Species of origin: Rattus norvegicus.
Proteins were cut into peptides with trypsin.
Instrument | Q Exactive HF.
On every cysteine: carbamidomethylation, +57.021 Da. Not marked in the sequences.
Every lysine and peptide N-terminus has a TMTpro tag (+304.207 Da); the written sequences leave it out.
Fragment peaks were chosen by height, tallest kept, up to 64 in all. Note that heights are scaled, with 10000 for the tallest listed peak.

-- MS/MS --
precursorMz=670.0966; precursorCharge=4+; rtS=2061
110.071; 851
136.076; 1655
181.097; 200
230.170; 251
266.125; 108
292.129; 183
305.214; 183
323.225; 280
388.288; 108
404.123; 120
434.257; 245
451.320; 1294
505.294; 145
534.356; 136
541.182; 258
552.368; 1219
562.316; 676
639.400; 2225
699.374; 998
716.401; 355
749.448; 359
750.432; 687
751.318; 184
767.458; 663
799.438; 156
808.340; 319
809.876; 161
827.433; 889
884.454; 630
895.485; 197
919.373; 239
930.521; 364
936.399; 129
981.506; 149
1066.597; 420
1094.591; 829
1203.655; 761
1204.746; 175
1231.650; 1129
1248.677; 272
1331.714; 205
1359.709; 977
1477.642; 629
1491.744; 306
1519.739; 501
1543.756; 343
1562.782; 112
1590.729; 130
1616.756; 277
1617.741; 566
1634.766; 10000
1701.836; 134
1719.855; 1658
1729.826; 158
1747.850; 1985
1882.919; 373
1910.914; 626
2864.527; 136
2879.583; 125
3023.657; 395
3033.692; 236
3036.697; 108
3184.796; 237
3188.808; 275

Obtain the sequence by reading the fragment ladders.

A neutral mass of 2676.357 Da follows from the precursor at m/z 670.0966 with charge 4+.

The y ladder begins at 19.018 (water plus a proton) and is read from the C-terminus:
y1 451.320: +432.302 = K(+304.21)
y2 552.368: +101.048 = T
y3 639.400: +87.032 = S
y4 767.458: +128.058 = Q
y5 930.521: +163.063 = Y
From the end of the y ladder to the whole peptide (MH+): 1746.84 = a gap (residues unknown)

The b ions, taken from the N-terminus, build up from a proton (1.007):
b1 434.257: +433.250 = E with the terminal +304.21
b2 505.294: +71.037 = A
b3 562.316: +57.022 = G
b4 699.374: +137.058 = H
b5 827.433: +128.059 = Q
b6 884.454: +57.021 = G
b7 981.506: +97.052 = P
b8 1094.591: +113.085 = L/I
b9 1231.650: +137.059 = H
b10 1359.709: +128.059 = Q
b11 1519.739: +160.030 = C(+57.02)
b12 1634.766: +115.027 = D
b13 1747.850: +113.084 = L/I
b14 1910.914: +163.064 = Y

The spectrum matches EAGHQGPLHQCDIYQSTK, whose calculated mass is 2676.358 Da. The masses do not tell L from I, so that choice is not read from the ladders.

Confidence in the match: 99%
Annotation:
451.320 → y1
552.368 → y2
639.400 → y3
767.458 → y4
930.521 → y5
434.257 → b1
505.294 → b2
562.316 → b3
699.374 → b4
827.433 → b5
884.454 → b6
981.506 → b7
1094.591 → b8
1231.650 → b9
1359.709 → b10
1519.739 → b11
1634.766 → b12
1747.850 → b13
1910.914 → b14
534.356 → y2-18
749.448 → y4-18
750.432 → y4-17
1616.756 → b12-18
1617.741 → b12-17
1729.826 → b13-18
799.438 → a5
1066.597 → a8
1203.655 → a9
1331.714 → a10
1491.744 → a11
1719.855 → a13
1882.919 → a14
266.125 → int HQ
292.129 → int YQ
404.123 → int QCD
541.182 → int HQCD
751.318 → int PLHQCD
110.071 → immonium H
136.076 → immonium Y
305.214 → cleaved tag